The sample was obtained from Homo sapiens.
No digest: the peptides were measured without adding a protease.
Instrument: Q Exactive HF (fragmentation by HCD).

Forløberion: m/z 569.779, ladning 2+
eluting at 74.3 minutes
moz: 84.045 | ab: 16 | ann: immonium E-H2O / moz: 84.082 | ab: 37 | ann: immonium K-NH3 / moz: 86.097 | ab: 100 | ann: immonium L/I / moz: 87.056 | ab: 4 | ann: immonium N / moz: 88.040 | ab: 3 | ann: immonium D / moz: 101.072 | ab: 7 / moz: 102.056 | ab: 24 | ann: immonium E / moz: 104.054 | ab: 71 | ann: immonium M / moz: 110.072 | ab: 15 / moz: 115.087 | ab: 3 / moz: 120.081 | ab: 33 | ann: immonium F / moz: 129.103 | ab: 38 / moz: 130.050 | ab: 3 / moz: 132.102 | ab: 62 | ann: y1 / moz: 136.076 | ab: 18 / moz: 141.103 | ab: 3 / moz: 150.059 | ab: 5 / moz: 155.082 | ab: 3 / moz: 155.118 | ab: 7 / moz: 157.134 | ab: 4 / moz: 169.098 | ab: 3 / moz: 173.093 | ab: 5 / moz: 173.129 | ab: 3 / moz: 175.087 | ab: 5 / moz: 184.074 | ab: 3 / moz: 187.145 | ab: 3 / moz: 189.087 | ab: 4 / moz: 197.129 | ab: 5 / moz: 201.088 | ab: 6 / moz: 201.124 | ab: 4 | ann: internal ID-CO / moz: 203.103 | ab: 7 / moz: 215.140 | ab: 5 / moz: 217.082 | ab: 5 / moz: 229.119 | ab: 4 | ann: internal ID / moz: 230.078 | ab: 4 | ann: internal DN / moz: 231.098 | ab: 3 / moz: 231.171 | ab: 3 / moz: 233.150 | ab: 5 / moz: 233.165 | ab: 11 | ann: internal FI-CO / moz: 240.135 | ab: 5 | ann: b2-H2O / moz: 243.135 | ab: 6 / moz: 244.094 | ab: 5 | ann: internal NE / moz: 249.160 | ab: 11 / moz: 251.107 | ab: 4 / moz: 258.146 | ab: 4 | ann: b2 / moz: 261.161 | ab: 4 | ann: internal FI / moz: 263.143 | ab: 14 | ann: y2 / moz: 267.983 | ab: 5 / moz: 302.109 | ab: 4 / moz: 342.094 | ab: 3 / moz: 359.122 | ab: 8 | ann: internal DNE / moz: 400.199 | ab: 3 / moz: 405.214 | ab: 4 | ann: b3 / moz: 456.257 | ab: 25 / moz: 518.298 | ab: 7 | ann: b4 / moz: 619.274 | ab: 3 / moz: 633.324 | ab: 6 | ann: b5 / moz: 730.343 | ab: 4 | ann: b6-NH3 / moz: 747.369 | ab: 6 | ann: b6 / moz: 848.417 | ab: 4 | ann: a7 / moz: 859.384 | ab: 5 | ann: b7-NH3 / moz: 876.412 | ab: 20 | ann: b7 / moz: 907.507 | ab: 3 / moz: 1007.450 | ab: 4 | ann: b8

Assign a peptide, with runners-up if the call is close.
KEFIDNEMI (85%); alternatively KEFIDNEML (15%)

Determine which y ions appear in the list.
y1 and y2.

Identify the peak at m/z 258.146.
m/z 258.146 = b2; the first 2 residues (KE), charge 1+.

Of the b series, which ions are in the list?
b2, b3, b4, b5, b6, b7 and b8.

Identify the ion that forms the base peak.
Peak m/z 86.097 -> immonium L/I: the immonium ion of leucine or isoleucine.